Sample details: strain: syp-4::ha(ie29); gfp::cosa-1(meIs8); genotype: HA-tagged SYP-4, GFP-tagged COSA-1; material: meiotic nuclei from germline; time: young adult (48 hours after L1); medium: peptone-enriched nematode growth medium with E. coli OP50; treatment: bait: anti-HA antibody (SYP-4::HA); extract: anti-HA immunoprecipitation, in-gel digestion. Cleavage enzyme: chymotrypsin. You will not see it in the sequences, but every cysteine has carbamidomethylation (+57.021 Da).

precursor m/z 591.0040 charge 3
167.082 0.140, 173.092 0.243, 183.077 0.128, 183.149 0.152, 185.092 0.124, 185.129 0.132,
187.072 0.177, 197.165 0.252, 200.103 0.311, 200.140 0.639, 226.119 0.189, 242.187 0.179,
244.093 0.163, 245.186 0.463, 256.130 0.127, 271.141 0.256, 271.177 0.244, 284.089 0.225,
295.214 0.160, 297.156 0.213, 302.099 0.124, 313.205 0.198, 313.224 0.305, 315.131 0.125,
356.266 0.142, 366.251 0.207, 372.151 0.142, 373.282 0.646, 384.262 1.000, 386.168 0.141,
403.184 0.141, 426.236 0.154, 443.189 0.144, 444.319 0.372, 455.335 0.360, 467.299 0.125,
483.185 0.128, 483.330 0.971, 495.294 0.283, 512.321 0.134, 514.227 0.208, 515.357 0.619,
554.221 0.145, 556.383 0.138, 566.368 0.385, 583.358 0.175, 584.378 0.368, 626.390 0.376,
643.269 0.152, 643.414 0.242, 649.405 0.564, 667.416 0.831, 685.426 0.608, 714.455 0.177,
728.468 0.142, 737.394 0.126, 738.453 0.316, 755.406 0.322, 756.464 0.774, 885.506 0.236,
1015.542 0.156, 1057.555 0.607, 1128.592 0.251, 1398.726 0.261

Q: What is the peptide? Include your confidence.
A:
- KIAAVTTAEGDAQAAKLL	high, 99%

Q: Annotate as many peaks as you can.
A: 173.092 int. TA, 185.129 int. IA, 187.072 int. EG, 200.103 int. AQ, 200.140 int. AK, 242.187 b2, 244.093 int. GDA, 245.186 y2, 271.141 int. AQA, 271.177 int. AAK, 284.089 int. EGD-H2O, 295.214 b3-H2O, 302.099 int. EGD, 313.224 b3, 315.131 int. DAQ, 356.266 a4, 366.251 b4-H2O, 372.151 int. GDAQ, 373.282 y3, 384.262 b4, 386.168 int. DAQA, 403.184 int. TTAE, 444.319 y4, 455.335 a5, 483.330 b5, 515.357 y5, 556.383 a6, 566.368 b6-H2O, 584.378 b6, 626.390 y6-NH3, 643.414 y6, 667.416 b7-H2O, 685.426 b7, 714.455 y7, 728.468 a8, 738.453 b8-H2O, 755.406 b16-NH3++, 756.464 b8, 885.506 b9, 1015.542 y10, 1057.555 b11, 1128.592 b12, 1398.726 b15

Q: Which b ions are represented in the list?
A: b2, b3, b4, b5, b6, b7, b8, b9, b11, b12 and b15.

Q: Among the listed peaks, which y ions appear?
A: y2, y3, y4, y5, y6, y7 and y10.

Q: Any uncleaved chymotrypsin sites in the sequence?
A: 1 altogether: after L17.